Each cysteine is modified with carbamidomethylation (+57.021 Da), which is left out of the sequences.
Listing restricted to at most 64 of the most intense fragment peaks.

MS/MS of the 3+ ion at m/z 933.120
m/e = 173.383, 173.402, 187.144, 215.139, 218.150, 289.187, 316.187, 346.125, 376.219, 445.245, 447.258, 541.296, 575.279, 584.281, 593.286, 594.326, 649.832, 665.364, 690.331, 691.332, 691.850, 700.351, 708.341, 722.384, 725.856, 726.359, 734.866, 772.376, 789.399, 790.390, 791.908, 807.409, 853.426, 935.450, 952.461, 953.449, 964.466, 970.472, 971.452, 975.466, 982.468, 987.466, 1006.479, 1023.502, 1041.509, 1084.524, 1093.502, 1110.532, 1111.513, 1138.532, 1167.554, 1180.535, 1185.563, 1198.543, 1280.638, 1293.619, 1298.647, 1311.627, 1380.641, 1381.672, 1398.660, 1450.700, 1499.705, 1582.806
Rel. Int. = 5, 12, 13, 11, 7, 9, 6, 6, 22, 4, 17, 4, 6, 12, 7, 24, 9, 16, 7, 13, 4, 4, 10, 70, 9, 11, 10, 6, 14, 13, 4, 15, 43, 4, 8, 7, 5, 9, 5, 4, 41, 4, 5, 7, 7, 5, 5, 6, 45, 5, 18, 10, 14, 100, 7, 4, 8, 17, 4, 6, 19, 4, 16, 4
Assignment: TLTFNMVYASGLTSLSQ(+0.98)EMGAFASAAK
Posterior probability: 99%
PTMs: deamidation on Q17 | Monoisotopic mass: 2796.3350 Da | Matched intensity: 80% | Cleavages seen: 21 of 26 | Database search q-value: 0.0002 | Taxon: Ferrimicrobium acidiphilum
Matched peaks: 187.144 = a2, 215.139 = b2, 218.150 = y2, 289.187 = y3, 316.187 = b3, 346.125 = internal SQ(+0.98)E, 376.219 = y4, 445.245 = b4-H2O, 447.258 = y5, 594.326 = y6, 665.364 = y7, 690.331 = b6-H2O, 708.341 = b6, 722.384 = y8, 789.399 = b7-H2O, 807.409 = b7, 853.426 = y9, 952.461 = b8-H2O, 953.449 = b8-NH3, 964.466 = y10-H2O, 970.472 = b8, 982.468 = y10, 987.466 = y20-NH3^2+, 1023.502 = b9-H2O, 1041.509 = b9, 1093.502 = y11-H2O, 1110.532 = b10-H2O, 1111.513 = y11, 1167.554 = b11-H2O, 1180.535 = y12-H2O, 1185.563 = b11, 1198.543 = y12, 1280.638 = b12-H2O, 1293.619 = y13-H2O, 1298.647 = b12, 1311.627 = y13, 1380.641 = y14-H2O, 1381.672 = b13-H2O, 1398.660 = y14, 1499.705 = y15

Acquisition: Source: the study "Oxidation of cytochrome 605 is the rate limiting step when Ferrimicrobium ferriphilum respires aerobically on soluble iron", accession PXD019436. Taxonomy: Ferrimicrobium acidiphilum DSM 19497. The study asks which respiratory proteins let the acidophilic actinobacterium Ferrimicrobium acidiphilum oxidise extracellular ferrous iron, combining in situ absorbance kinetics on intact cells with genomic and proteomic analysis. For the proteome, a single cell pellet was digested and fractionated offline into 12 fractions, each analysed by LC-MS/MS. Recorded for this sample: run type: fraction series; strain: DSM 19497; material: cells; fraction: basic reverse phase fraction 05. Digest: trypsin. The instrument in this experiment was Orbitrap Fusion; ions were fragmented by HCD.